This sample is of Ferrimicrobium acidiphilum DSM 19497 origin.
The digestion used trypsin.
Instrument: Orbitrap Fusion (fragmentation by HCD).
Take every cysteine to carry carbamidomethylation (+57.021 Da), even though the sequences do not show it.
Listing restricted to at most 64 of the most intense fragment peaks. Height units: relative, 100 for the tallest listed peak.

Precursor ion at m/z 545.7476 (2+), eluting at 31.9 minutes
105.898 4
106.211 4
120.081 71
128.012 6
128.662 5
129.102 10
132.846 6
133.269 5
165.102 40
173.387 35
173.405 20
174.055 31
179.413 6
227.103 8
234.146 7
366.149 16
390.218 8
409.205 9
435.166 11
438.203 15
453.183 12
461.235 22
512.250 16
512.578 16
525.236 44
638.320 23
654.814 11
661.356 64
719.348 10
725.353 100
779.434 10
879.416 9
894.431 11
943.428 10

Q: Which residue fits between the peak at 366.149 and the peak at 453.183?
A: The step is 87.034; serine (S) has residue mass 87.032 and matches it.

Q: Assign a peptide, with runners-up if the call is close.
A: FW[+31.9898]SLSGM[+15.9949]SK
P(correct): 0.90

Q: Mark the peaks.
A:
234.146	y2
438.203	y4
525.236	y5
638.320	y6
725.353	y7
943.428	y8
366.149	b2
453.183	b3
129.102	y1-18
461.235	y5-64
661.356	y7-64
435.166	b3-18
120.081	immonium F